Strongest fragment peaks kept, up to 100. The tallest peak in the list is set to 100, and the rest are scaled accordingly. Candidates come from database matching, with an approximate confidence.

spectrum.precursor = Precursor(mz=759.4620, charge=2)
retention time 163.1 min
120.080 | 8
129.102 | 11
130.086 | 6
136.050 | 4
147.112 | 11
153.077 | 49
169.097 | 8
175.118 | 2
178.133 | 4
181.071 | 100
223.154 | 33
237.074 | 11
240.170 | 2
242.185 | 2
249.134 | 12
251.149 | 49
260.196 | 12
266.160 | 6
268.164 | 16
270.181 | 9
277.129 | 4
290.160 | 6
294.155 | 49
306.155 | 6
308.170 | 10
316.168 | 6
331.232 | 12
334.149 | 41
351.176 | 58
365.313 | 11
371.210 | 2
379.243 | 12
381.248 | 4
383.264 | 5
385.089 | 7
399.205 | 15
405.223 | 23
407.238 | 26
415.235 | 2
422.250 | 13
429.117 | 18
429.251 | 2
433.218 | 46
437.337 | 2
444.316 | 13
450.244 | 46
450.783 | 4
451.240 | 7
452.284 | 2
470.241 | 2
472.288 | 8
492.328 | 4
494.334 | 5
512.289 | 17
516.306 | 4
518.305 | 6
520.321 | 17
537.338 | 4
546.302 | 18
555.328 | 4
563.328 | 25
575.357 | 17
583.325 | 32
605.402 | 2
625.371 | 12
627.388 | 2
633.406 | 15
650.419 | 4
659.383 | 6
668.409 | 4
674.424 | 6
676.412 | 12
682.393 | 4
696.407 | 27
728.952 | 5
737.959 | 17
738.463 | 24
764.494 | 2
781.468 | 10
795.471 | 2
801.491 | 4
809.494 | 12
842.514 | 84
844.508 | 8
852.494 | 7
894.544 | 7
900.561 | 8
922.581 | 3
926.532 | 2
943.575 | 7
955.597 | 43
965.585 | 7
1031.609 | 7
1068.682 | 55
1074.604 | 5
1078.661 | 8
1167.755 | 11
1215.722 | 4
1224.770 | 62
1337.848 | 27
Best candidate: [Carbamyl]-HLGVILPAVMLALK
Confidence: confident
Other candidates: none
Elemental formula: C71H124N18O16S | Monoisotopic mass: 1516.9163 Da | Explained intensity: 59% | Backbone bonds with an ion: 12 of 13 | Protein match: Stalled ribosome sensor GCN1 (GCN1, Q92616) | Residues: 2108-2121 | Neutral mass: 1516.909 Da
Peaks accounted for:
  147.112 y1
  260.196 y2
  331.232 y3
  444.316 y4
  575.357 y5
  674.424 y6
  842.514 y8
  955.597 y9
  1068.682 y10
  1167.755 y11
  1224.770 y12
  1337.848 y13
  181.071 b1
  294.155 b2
  351.176 b3
  450.244 b4
  563.328 b5
  676.412 b6
  844.508 b8
  943.575 b9
  472.288 b9^2+
  1074.604 b10
  129.102 y1-18
  130.086 y1-17
  242.185 y2-18
  153.077 a1
  266.160 a2
  422.250 a4
  169.097 int. PA
  268.164 int. PAV
  270.181 int. LGV
  316.168 int. MLA
  381.248 int. LPAV
  383.264 int. LGVI
  399.205 int. PAVM
  415.235 int. AVML
  429.251 int. MLAL
  512.289 int. PAVML
  583.325 int. PAVMLA

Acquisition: Source organism: Homo sapiens. Sample details: run type: fraction series; strain: HEK293; material: cells; dose: 1 mg peptide; fraction: 06. The proteins had been digested by trypsin. Fragmentation method: HCD.